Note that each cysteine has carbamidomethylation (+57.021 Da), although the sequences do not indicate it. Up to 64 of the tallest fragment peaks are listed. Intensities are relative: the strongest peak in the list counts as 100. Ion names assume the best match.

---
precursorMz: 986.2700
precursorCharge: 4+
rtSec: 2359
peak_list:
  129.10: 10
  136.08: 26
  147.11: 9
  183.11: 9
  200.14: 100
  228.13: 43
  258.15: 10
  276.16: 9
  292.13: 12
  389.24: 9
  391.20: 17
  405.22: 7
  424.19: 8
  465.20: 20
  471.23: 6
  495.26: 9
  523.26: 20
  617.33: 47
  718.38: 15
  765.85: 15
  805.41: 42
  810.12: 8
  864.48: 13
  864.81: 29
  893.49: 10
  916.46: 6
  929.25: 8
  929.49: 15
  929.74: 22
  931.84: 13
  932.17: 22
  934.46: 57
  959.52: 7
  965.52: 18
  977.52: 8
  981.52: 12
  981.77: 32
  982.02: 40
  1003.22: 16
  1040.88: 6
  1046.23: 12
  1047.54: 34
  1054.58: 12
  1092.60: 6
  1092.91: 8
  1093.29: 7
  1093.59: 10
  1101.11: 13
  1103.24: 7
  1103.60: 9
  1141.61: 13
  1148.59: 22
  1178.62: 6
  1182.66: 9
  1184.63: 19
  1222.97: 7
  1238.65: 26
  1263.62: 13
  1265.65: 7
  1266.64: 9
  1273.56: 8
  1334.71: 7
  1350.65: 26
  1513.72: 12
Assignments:
- y1, 147.11
- y2, 276.16
- y3, 389.24
- y5, 617.33
- y6, 718.38
- y7, 805.41
- y8, 934.46
- y9, 1047.54
- y10, 1148.59
- y11, 1263.62
- y12, 1350.65
- y13, 1513.72
- y28+++, 1092.60
- y29+++, 1141.61
- y31+++, 1238.65
- y31++++, 929.25
- b2, 228.13
- b3, 391.20
- b20+++, 810.12
- b21+++, 864.48
- b22+++, 893.49
- b23+++, 931.84
- b25+++, 1003.22
- b26+++, 1046.23
- b32+++, 1265.65
- y1-H2O, 129.10
- y2-H2O, 258.15
- y8-H2O, 916.46
- y23-H2O++, 1334.71
- a2, 200.14
- prec-H2O++++, 981.52
- prec-NH3++++, 981.77
- internal YQ, 292.13
- internal IYQ, 405.22
- internal PMLE, 471.23
- imm Y, 136.08
- b21+++ M+1, 864.81
- y31++++ M+1, 929.49
- y31++++ M+2, 929.74
- prec-NH3++++ M+1, 982.02
Peptide: NIYQFDFKAKKYRKVAGKEIYSDTLESTPMLEK via the M+1 peak
Conf.: probable
Chemical formula: C180H282N44O53S | Measured neutral mass: 3941.051 Da (M+1 peak) | Order not fixed by the main ion series: N1-I2, D6-I20, P29-M30

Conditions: Sample origin: Homo sapiens. Digestion protease: trypsin. Fragmentation was carried out by HCD.